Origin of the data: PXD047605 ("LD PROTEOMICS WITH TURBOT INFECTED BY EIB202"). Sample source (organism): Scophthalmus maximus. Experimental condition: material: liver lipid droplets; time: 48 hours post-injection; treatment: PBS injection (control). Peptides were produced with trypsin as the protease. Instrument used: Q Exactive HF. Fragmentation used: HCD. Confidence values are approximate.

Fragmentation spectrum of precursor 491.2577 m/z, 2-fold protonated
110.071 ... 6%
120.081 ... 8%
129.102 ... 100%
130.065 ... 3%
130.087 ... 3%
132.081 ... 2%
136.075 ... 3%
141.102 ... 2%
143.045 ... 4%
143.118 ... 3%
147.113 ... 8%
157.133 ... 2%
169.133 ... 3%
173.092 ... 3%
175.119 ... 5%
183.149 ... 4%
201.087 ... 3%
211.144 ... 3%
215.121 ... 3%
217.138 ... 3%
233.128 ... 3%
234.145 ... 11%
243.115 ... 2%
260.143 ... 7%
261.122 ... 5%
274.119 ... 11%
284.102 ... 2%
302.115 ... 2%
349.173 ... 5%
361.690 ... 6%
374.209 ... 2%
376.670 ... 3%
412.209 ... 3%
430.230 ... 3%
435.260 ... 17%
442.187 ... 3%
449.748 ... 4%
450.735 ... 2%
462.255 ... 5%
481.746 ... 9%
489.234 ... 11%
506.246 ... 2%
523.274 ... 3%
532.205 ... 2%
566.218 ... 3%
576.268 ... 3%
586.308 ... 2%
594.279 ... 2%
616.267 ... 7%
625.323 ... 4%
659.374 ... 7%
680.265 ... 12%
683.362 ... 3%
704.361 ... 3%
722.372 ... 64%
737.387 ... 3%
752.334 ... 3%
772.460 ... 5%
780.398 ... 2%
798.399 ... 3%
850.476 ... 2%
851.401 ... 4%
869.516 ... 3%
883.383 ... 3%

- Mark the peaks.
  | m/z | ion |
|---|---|
| 129.10 | y1-H2O |
| 130.09 | y1-NH3 |
| 136.08 | imm Y |
| 147.11 | y1 |
| 234.15 | y2 |
| 243.12 | b2-NH3 |
| 260.14 | b2 |
| 349.17 | y3 |
| 361.69 | y6++ |
| 374.21 | PYL internal |
| 462.26 | y4 |
| 489.23 | PYLD internal |
| 576.27 | PYLDS internal |
| 625.32 | y5 |
| 704.36 | y6-H2O |
| 722.37 | y6 |
| 850.48 | y7 |

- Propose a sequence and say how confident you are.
  #1 MKPYLDSK (confidence 0.99)

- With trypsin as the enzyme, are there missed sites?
  No missed cleavages.

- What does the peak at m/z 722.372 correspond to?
  The m/z 722.372 peak is y6, meaning the last 6 residues (PYLDSK), charge 1+.